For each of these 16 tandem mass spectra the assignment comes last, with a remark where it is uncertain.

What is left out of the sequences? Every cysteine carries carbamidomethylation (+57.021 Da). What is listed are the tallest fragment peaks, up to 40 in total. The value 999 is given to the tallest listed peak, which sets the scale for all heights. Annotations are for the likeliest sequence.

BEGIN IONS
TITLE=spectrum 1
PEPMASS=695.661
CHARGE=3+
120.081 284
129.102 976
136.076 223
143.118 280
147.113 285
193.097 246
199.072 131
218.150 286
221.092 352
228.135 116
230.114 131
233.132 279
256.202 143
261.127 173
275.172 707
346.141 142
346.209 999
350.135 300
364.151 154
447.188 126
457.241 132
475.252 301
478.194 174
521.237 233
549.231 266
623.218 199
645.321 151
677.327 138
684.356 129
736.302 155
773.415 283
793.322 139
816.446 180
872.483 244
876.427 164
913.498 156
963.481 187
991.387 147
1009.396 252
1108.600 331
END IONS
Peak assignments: nothing assigned
Rank 1: none found
Neutral mass: 2083.961 Da

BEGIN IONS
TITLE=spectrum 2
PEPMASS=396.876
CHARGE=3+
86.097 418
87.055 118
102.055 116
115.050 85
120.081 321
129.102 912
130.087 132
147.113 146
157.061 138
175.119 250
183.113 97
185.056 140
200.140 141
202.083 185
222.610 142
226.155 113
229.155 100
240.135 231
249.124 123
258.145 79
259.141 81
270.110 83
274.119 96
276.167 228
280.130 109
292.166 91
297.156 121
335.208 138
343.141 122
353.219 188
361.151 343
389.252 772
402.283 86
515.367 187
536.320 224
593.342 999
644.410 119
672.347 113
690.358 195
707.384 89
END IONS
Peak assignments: nothing assigned
Rank 1: none found
Neutral mass: 1187.606 Da

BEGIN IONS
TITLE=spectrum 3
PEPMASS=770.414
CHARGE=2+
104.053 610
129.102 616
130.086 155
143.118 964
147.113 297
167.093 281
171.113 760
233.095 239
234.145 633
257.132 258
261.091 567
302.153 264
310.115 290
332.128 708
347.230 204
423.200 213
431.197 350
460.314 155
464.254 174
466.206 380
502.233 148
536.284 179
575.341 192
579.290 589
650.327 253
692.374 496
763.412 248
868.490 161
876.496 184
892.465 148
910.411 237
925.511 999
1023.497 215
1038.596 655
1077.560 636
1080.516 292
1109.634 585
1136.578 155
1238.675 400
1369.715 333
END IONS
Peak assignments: nothing assigned
Rank 1: not identified
Neutral mass: 1538.813 Da

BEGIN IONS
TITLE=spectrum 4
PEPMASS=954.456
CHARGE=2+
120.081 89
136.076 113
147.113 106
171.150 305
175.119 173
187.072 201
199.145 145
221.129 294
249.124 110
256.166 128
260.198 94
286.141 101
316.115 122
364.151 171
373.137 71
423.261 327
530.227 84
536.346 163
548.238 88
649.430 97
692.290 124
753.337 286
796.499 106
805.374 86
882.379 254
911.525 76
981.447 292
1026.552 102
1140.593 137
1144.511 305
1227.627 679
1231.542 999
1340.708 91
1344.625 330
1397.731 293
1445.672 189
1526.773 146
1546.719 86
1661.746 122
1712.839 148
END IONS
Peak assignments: nothing assigned
Rank 1: unknown
Neutral mass: 1906.897 Da

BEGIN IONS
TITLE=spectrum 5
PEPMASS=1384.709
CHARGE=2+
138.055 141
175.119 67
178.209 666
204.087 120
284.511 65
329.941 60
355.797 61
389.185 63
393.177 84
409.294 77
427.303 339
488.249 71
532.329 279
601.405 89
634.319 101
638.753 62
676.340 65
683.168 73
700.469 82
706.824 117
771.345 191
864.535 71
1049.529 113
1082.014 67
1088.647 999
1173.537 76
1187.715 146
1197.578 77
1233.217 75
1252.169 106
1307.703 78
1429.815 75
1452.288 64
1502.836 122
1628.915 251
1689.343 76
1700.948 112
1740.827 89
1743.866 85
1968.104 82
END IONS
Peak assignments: nothing assigned
Rank 1: none found
Neutral mass: 2767.403 Da

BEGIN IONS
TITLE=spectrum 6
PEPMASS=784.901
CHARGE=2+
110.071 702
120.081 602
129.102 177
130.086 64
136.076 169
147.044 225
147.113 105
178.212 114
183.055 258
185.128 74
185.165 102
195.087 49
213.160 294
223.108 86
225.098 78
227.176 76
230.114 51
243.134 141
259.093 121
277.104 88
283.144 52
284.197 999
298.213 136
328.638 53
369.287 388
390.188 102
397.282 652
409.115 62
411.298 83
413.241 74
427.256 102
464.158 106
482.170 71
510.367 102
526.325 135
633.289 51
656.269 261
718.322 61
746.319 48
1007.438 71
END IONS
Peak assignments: nothing assigned
Rank 1: no peptide assigned
Neutral mass: 1567.787 Da

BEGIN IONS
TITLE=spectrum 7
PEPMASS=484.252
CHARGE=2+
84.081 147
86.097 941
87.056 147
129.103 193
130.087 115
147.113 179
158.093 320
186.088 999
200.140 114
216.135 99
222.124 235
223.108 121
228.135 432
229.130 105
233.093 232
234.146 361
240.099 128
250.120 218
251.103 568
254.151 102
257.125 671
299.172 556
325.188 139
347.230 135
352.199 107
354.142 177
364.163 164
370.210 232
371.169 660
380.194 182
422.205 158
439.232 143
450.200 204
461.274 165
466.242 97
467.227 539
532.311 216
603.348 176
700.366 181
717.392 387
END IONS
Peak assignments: [(147.11, "y(1)"), (234.15, "y(2)"), (347.23, "y(3)"), (461.27, "y(4)"), (532.31, "y(5)"), (129.10, "y(1)-18"), (130.09, "y(1)-17"), (216.14, "y(2)-18"), (299.17, "int. ANL"), (84.08, "imm K-17"), (86.10, "imm L/I"), (87.06, "imm N")]
Rank 1: (+42.01)-VLT(+79.97)ANLSK (very high, 99%)
Elemental formula: C39H71N10O16P; Neutral mass: 966.489 Da

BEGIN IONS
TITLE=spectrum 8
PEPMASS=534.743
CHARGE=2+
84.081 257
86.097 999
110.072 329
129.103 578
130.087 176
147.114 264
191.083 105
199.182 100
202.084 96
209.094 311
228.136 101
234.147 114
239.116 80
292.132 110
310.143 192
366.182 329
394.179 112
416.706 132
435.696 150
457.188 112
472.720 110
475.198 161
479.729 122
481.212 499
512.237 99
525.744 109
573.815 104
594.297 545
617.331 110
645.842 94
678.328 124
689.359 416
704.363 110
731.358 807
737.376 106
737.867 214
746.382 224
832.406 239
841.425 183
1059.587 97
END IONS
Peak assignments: [(147.11, "y(1)"), (475.20, "y(3)"), (394.18, "b(3)"), (481.21, "b(4)"), (594.30, "b(5)"), (129.10, "y(1)-18"), (130.09, "y(1)-17"), (457.19, "y(3)-18"), (366.18, "a(3)"), (525.74, "precursor-18^2"), (84.08, "imm K-17"), (86.10, "imm L/I")]
Rank 1: LS(+79.97)LSIT(+79.97)FK (high, 85%); else LS(+79.97)LS(+79.97)ITFK (very low, 10%); else LSLS(+79.97)IT(+79.97)FK (very low, 5%)
The peaks do not settle the modification site.
Elemental formula: C43H75N9O18P2; Neutral mass: 1067.471 Da

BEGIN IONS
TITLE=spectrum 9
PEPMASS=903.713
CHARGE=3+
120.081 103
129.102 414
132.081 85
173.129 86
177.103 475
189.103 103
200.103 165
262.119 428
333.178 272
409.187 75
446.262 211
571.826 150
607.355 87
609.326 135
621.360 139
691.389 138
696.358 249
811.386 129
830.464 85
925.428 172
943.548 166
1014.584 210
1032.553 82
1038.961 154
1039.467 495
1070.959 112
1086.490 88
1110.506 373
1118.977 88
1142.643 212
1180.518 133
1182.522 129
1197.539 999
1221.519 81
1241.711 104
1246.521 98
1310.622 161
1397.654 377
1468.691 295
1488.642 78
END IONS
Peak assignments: nothing assigned
Rank 1: unknown
Neutral mass: 2708.117 Da

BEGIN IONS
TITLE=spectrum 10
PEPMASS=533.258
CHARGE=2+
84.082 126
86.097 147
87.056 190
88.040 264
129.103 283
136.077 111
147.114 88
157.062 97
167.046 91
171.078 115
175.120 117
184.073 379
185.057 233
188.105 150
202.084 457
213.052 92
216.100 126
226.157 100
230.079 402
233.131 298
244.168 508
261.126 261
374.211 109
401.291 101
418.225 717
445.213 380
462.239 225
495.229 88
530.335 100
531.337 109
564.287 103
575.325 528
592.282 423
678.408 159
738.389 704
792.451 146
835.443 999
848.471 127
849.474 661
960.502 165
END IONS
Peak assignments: nothing assigned
Rank 1: not identified
Neutral mass: 1064.501 Da

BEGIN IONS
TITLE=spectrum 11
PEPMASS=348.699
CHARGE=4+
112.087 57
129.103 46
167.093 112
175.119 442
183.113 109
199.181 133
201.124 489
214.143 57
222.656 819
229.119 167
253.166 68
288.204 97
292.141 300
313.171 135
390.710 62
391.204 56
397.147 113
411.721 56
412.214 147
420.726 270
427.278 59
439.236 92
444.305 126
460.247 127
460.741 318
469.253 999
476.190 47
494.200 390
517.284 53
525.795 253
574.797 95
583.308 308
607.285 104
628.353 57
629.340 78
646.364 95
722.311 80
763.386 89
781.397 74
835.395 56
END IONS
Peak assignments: [(175.12, "y(1)"), (288.20, "y(2)"), (781.40, "y(6)"), (391.20, "y(6)^2"), (469.25, "y(7)^2"), (313.17, "y(7)^3"), (525.80, "y(8)^2"), (763.39, "y(6)-18"), (460.25, "y(7)-18^2"), (460.74, "y(7)-17^2"), (517.28, "y(8)-17^2"), (494.20, "int. VLS(+79.97)N"), (112.09, "imm R-17")]
Rank 1: (+42.01)-RAALRVLS(+79.97)NIR with an M+1 precursor (high, 95%)
Elemental formula: C56H104N21O18P; Neutral mass: 1390.767 Da (M+1 peak)

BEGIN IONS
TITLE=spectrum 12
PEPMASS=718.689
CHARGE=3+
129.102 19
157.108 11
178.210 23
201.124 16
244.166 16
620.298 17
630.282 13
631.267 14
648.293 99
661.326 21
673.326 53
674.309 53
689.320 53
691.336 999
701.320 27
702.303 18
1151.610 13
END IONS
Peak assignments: nothing assigned
Rank 1: no reliable match
Neutral mass: 2153.045 Da

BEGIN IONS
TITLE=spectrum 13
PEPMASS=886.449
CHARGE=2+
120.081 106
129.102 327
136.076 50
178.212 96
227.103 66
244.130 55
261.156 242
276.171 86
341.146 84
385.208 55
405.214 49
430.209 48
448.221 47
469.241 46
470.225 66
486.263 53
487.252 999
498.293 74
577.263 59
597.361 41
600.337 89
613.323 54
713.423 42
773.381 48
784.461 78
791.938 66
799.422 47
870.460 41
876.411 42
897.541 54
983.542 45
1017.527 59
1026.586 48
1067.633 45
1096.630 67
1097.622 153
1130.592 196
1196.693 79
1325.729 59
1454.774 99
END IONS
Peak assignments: nothing assigned
Rank 1: unknown
Neutral mass: 1770.883 Da

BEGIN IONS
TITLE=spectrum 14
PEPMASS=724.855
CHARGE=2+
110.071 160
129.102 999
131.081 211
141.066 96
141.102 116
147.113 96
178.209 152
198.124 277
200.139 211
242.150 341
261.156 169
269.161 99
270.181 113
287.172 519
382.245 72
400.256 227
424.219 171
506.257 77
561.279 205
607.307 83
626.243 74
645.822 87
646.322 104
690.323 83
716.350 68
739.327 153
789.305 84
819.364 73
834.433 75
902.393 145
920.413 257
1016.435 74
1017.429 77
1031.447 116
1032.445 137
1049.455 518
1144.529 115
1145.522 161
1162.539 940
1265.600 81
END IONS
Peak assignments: nothing assigned
Rank 1: not identified
Neutral mass: 1447.695 Da

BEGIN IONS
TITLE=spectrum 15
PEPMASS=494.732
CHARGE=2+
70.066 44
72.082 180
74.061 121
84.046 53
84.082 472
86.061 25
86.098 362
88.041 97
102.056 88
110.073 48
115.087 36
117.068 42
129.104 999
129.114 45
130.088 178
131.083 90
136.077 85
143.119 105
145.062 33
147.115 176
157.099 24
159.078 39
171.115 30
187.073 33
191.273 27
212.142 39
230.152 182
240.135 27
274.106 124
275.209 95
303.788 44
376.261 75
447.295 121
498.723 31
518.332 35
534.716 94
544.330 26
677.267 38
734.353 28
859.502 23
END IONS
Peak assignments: nothing assigned
Rank 1: no reliable match
Neutral mass: 987.449 Da

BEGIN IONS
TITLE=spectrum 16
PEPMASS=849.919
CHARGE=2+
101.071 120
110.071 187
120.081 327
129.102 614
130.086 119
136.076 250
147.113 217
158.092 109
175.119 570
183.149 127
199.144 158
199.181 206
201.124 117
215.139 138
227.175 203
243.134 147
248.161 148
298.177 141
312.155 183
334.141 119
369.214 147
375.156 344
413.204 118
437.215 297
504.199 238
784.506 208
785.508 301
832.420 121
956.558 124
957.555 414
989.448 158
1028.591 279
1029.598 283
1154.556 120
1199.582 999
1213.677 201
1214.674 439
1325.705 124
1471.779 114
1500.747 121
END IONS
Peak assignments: nothing assigned
Rank 1: none found
Neutral mass: 1697.823 Da

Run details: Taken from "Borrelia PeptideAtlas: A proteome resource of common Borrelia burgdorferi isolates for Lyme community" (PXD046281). Sampled organism(s): Borreliella burgdorferi. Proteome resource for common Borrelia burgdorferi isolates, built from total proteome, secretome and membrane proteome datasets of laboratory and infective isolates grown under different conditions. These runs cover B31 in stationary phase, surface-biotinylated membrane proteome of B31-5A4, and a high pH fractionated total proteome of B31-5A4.